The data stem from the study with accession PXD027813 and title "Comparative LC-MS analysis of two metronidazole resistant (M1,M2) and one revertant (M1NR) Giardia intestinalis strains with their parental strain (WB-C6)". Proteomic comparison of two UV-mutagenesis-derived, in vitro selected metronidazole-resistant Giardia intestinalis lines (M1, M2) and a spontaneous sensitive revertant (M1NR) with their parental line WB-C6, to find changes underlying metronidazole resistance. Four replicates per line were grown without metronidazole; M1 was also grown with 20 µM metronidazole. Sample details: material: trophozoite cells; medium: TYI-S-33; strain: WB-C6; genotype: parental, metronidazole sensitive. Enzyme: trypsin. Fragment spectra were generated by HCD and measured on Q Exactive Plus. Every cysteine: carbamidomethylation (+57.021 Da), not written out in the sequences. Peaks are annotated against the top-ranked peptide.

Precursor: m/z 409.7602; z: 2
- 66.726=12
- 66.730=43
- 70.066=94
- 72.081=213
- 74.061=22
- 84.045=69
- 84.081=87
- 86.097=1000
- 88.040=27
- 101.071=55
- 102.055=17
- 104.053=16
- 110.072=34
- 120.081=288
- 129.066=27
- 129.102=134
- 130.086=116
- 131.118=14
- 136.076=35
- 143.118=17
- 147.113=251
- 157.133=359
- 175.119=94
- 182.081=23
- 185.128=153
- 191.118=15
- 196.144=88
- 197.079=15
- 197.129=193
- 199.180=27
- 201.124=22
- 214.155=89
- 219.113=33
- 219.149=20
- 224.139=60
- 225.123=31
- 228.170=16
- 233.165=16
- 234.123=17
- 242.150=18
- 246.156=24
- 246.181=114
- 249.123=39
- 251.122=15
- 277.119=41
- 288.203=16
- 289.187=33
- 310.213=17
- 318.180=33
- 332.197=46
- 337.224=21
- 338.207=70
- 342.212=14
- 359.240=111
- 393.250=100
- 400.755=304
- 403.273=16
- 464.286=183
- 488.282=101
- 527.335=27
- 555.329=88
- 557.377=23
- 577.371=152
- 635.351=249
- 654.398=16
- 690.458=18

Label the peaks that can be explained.
147.113 y1, 246.181 y2, 393.250 y3, 464.286 y4, 577.371 y5, 289.187 y5^2+, 690.458 y6, 242.150 b2, 129.102 y1-H2O, 130.086 y1-NH3, 228.170 y2-H2O, 224.139 b2-H2O, 225.123 b2-NH3, 337.224 b3-H2O, 338.207 b3-NH3, 555.329 b5-H2O, 654.398 b6-H2O, 101.071 a1, 214.155 a2, 400.755 precursor-H2O^2+, 157.133 int. LA-CO, 185.128 int. LA, 191.118 int. AF-CO, 219.113 int. AF, 318.180 int. AFV, 332.197 int. LAF, 72.081 imm. V, 84.045 imm. Q-NH3, 84.081 imm. K-NH3, 86.097 imm. L/I, 120.081 imm. F

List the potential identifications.
QLLAFVK, probability 0.99

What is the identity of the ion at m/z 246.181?
Assignment for m/z 246.181: y2, i.e. the last 2 residues (VK), charge 1+.

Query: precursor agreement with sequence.
Referenced to the computed m/z of 409.7604, the error is -0.4 ppm.

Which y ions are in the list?
y1, y2, y3, y4, y5 and y6.